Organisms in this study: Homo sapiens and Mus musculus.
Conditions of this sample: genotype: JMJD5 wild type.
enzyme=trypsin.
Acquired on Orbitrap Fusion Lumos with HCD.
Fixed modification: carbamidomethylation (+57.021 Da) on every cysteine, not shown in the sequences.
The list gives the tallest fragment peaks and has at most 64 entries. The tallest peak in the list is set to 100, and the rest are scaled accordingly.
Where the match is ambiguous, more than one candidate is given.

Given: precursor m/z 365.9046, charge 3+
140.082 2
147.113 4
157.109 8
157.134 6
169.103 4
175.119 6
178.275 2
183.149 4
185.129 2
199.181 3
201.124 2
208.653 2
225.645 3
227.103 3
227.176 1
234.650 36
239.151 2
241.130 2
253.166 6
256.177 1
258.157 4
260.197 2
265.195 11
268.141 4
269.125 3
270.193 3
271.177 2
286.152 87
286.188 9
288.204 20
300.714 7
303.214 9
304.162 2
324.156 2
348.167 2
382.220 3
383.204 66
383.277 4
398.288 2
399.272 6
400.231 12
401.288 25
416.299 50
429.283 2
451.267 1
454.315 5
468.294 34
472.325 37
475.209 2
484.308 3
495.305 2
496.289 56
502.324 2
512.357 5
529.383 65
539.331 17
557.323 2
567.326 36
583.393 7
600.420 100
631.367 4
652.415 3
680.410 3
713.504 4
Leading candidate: REPIALIRK
Match confidence: secure
PTMs: none
Calculated mass: 1094.6924 Da
Error: -0.4 ppm
Cleavages seen: 7 of 8
Protein match: Centrosomal protein of 192 kDa (CEP192, Q8TEP8)
Protein positions: 616-624
Taxon: Homo sapiens
Order taken from the database: R1-E2
Peak identities:
- y1, 147.11
- internal IA-CO, 157.13
- internal IA, 185.13
- internal LI-CO, 199.18
- y3++, 208.65
- internal EP, 227.10
- internal LI, 227.18
- a2, 258.16
- y4++, 265.20
- b2-H2O, 268.14
- b2-NH3, 269.13
- internal IR, 270.19
- b2, 286.15
- y2-NH3, 286.19
- y5++, 300.71
- y2, 303.21
- b3, 383.20
- internal LIR, 383.28
- y3-H2O, 398.29
- y3-NH3, 399.27
- y3, 416.30
- internal ALIR, 454.32
- a4, 468.29
- b4, 496.29
- y4-NH3, 512.36
- y4, 529.38
- a5, 539.33
- b5, 567.33
- y5-NH3, 583.39
- y5, 600.42
- a6, 652.42
- b6, 680.41
- y6, 713.50